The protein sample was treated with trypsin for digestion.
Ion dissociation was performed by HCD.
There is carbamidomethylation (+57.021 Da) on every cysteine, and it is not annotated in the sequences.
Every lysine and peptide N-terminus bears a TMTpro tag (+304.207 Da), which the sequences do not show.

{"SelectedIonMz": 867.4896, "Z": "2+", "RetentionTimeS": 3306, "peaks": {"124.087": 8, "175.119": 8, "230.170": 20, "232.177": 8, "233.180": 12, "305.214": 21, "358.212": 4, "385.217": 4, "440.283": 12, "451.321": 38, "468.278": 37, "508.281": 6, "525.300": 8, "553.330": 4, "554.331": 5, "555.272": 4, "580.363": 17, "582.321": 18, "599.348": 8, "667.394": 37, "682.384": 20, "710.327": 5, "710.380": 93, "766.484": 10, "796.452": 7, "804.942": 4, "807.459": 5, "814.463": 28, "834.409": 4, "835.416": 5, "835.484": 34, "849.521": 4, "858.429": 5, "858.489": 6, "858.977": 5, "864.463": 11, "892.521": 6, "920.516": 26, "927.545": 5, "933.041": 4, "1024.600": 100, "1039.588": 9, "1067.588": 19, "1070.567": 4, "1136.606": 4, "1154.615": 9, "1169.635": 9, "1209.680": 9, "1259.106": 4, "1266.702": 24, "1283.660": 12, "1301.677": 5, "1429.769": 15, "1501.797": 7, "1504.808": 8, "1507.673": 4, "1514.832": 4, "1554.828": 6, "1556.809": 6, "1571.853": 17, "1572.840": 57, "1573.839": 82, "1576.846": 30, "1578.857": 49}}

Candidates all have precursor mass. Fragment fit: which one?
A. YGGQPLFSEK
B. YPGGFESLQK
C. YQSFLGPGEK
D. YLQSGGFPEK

YGGQPLFSEK, candidate A.

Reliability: 0.99
Peaks accounted for:
1024.600 y6
710.380 b4
451.321 y1
468.278 b1
667.394 y3
814.463 y4
920.516 b6
1266.702 y9
305.214 intact tag
682.384 a4
1067.588 b7
582.321 b3
580.363 y2
1283.660 b9
440.283 a1
1039.588 a7
1154.615 b8
1209.680 y8
525.300 b2
796.452 y4-H2O
892.521 a6
858.489 prec-H2O^2+
927.545 y5
554.331 a3
858.977 prec-NH3^2+
1136.606 b8-H2O
358.212 int PLF